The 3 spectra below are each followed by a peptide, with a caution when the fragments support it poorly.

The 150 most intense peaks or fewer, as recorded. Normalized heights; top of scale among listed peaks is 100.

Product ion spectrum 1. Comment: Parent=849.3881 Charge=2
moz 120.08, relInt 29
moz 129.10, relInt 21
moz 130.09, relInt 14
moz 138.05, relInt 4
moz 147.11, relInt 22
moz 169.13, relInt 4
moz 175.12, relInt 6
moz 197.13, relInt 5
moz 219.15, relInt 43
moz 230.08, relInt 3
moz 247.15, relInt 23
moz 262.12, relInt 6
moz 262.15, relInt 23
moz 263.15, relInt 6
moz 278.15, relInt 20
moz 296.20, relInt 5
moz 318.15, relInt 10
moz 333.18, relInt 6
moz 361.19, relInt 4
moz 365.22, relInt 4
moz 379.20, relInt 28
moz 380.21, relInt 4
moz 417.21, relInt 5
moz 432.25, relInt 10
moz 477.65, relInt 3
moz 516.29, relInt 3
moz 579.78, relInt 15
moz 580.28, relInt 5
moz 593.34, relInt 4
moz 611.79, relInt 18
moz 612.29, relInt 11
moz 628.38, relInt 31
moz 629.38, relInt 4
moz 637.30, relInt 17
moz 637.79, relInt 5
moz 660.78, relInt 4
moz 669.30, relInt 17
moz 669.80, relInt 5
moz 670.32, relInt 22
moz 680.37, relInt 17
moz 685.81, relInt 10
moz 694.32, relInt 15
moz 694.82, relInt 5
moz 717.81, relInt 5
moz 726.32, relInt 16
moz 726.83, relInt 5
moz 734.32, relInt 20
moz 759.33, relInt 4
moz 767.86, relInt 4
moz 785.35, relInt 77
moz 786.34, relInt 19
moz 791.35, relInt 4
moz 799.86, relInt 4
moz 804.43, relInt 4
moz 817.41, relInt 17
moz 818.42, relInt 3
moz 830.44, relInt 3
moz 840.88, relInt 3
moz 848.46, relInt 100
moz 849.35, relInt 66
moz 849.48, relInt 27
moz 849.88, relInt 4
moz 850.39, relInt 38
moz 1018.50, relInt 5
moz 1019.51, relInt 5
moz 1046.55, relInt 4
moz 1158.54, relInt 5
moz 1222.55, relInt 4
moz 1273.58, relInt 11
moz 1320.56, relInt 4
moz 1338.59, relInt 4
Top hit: VFNN[+0.9840]GM[+15.9949]SNHSTITMK [99%]
Peak identities: a2 219.15, immonium F 120.08, y3 379.20, b2 247.15, y1 147.11, y1-H2O 129.10, y2 278.15, y11^2+ 611.79, y12-CH4SO^2+ 637.30, y6 680.37, y12^2+ 669.30, y13^2+ 726.32, y13-CH4SO^2+ 694.32, y11-CH4SO^2+ 579.78, y1-NH3 130.09, y11^2+ iso1 612.29, y12-CH4SO 1273.58, y12^2+ iso1 669.80, y12-CH4SO^2+ iso1 637.79, y13-NH3^2+ 717.81, y13-CH4SO^2+ iso1 694.82, y11-CH4SO^2+ iso1 580.28, y9 iso1 1019.51, y9 1018.50, y3 iso1 380.21, b3 361.19, y14^2+ 799.86, y14-CH4SO^2+ 767.86, y5 593.34, y12-NH3^2+ 660.78, y14-NH3^2+ 791.35, y12-NH3 1320.56, y11 1222.55, precursor-NH3^2+ 840.88, int NN[+0.9840] 230.08

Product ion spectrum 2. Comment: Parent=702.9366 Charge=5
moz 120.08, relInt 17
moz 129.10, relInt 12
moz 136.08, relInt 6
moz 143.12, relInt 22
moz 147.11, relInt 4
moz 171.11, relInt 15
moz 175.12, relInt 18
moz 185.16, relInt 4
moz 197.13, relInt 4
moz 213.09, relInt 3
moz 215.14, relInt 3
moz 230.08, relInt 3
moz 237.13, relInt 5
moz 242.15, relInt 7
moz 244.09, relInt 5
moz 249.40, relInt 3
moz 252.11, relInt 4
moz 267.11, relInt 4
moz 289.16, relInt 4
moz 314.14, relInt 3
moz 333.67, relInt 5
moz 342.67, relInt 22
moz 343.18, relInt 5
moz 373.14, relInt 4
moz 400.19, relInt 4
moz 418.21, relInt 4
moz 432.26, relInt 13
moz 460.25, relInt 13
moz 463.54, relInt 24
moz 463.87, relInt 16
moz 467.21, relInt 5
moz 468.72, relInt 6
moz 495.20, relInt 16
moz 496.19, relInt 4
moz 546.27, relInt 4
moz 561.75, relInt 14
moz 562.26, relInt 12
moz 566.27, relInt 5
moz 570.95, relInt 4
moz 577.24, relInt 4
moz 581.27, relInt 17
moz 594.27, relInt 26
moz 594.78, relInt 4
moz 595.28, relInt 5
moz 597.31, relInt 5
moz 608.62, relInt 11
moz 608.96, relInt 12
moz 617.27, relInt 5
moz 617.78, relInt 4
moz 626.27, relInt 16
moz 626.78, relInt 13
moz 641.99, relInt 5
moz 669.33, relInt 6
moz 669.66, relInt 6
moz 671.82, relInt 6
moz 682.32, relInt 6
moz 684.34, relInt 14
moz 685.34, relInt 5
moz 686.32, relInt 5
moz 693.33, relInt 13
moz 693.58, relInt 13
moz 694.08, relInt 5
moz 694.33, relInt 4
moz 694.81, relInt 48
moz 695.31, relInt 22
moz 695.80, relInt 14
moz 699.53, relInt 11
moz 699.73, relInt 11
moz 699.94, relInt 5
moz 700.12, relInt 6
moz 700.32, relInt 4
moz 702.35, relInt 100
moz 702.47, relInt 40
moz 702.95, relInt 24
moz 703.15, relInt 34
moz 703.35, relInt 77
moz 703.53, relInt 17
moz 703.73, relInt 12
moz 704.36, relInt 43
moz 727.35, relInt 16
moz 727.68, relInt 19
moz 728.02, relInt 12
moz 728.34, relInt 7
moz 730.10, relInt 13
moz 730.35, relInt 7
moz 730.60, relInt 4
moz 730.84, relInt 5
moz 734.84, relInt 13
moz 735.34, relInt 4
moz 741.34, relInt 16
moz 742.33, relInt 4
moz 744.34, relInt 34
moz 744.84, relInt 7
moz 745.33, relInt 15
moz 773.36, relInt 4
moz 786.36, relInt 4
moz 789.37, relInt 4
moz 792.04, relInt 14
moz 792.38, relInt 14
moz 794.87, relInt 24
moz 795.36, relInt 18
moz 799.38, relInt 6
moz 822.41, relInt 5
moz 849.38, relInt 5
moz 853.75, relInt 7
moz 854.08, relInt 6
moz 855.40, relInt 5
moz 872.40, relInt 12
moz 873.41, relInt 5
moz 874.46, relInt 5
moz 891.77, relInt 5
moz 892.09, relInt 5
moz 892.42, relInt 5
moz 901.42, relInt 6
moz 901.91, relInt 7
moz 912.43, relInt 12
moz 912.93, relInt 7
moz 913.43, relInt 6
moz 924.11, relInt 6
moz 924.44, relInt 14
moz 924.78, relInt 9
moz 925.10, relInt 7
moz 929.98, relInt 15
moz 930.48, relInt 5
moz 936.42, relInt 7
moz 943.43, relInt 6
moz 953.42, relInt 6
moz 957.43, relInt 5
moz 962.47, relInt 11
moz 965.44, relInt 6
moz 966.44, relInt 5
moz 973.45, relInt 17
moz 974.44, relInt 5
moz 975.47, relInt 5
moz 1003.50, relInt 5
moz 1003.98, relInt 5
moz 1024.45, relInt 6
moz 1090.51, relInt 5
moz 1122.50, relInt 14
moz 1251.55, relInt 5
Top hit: NENHVFPDAIGHHIQNVTVHEGEHDSHGS[+27.9949]IR [80%]; else NENHVFPDAIGHHIQNVTVHEGEHDS[+27.9949]HGSIR [5%]; else other [15%]
Peak identities under the best match: y12^2+ 694.81, y13^2+ 744.34, b5 594.27, y14^2+ 794.87, y12^3+ 463.54, y12^2+ iso1 695.31, int IG-CO 143.12, y6^2+ 342.67, y19^3+ iso1 727.68, y1 175.12, immonium F 120.08, y11^2+ 626.27, b4 495.20, y12^3+ iso1 463.87, b6 741.34, y19^3+ 727.35, int IG 171.11, y10^2+ 561.75, y10 1122.50, y12^2+ iso2 695.80, y21^3+ 792.04, y25^3+ iso1 924.44, y6 684.34, y21^3+ iso1 792.38, y4 460.25, y11^2+ iso1 626.78, b13^2+ 734.84, y10^2+ iso1 562.26, b16^2+ 912.43, b16^3+ iso1 608.96, y19^3+ iso2 728.02, precursor-NH3^5+ 699.53, precursor-NH3^5+ iso1 699.73, b16^3+ 608.62, y16^2+ iso1 901.91, b16^2+ iso1 912.93, y13^2+ iso1 744.84, int IQ 242.15, y8 936.42, b8 953.42, y16^2+ 901.42, b9 1024.45, y17^2+ 965.44, y25^3+ 924.11, y8^2+ 468.72, b16^2+ iso2 913.43, y7 799.38, b2 244.09, a5 566.27, y6^2+ iso1 343.18, y11-H2O^2+ 617.27, y11 1251.55, b5 iso1 595.28, precursor-NH3^5+ iso2 699.94, int HV 237.13, b18-H2O^2+ 1003.50, y5 597.31, b18-NH3^2+ 1003.98, y6-H2O^2+ 333.67, y19^2+ 1090.51, y24^3+ 891.77, b6 iso1 742.33, y7^2+ 400.19, int NH 252.11, b13^2+ iso1 735.34, b5-NH3 577.24, int HE 267.11, int PD 213.09

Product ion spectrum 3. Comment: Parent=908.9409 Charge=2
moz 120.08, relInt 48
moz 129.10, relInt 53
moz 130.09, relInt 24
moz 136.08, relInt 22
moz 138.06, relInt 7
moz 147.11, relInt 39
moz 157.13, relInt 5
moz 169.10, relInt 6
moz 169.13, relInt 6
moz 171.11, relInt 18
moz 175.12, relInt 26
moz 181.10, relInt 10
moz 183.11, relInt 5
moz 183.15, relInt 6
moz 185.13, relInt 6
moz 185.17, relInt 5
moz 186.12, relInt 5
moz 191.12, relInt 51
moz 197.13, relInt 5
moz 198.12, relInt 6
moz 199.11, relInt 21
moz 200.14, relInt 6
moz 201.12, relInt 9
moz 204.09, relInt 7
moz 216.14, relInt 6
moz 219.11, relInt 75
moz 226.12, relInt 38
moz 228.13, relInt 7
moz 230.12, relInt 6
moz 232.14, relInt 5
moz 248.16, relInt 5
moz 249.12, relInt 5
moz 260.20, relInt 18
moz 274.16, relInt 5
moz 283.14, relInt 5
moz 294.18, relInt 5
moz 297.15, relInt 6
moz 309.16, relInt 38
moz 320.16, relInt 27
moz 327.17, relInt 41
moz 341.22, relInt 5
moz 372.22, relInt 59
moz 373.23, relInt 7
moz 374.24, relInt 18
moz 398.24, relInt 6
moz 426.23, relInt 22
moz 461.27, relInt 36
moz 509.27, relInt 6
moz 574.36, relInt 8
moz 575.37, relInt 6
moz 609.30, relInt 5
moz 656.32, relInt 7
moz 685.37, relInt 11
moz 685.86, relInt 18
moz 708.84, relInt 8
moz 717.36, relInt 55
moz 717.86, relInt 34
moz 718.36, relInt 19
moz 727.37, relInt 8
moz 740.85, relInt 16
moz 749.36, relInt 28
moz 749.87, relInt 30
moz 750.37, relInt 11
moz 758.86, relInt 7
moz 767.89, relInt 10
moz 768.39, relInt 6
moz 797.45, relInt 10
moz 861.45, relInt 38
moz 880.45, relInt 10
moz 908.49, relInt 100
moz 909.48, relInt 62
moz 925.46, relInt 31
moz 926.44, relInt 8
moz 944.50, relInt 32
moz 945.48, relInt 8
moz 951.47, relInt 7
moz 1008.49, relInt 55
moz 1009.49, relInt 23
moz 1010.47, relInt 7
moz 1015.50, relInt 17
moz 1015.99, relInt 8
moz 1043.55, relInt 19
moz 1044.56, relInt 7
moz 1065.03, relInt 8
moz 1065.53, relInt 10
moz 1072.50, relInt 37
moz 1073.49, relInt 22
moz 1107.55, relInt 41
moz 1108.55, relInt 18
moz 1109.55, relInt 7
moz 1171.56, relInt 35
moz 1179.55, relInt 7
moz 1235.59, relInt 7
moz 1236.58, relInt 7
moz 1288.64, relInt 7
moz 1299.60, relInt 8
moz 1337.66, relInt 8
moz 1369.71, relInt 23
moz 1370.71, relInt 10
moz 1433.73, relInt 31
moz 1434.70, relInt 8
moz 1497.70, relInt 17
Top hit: AFTPTQVM[+15.9949]GMM[+31.9898]LSNLK [45%]; else AFTPTQVM[+15.9949]GM[+31.9898]MLSNLK [40%]
Peak identities under the best match: b2 219.11, y13-CH4SO^2+ 717.36, y9-CH4SO 1008.49, y1-H2O 129.10, a2 191.12, immonium F 120.08, int PTQ 327.17, y10-CH4SO 1107.55, y1 147.11, int PTQ-H2O 309.16, y9 1072.50, y4 461.27, y10 1171.56, y13-CH4SO^2+ iso1 717.86, y8 925.46, y13-CH4SO 1433.73, y13^2+ 749.36, b3 320.16, y1-NH3 130.09, y9-CH4SO iso1 1009.49, int PTQV 426.23, y13-CH4SO^2+ iso2 718.36, y2 260.20, y3 374.24, y10-CH4SO iso1 1108.55, y13 1497.70, y13-NH3^2+ 740.85, y5 574.36, y11 1299.60, b7-H2O 727.37, y10-CH4SO iso2 1109.55, y5 iso1 575.37

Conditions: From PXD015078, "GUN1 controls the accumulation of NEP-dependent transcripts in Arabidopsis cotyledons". Sample organism: Arabidopsis thaliana. Soluble protein extracts from 6-day-old seedlings grown on plates with or without the plastid translation inhibitor lincomycin were analysed by DDA proteomics to find chloroplast transit peptide fragments. Wild type and gun1 mutants were compared; the runs here are wild type (Col-0) only. Proteolysis was carried out with trypsin. Instrument for these spectra: Q Exactive.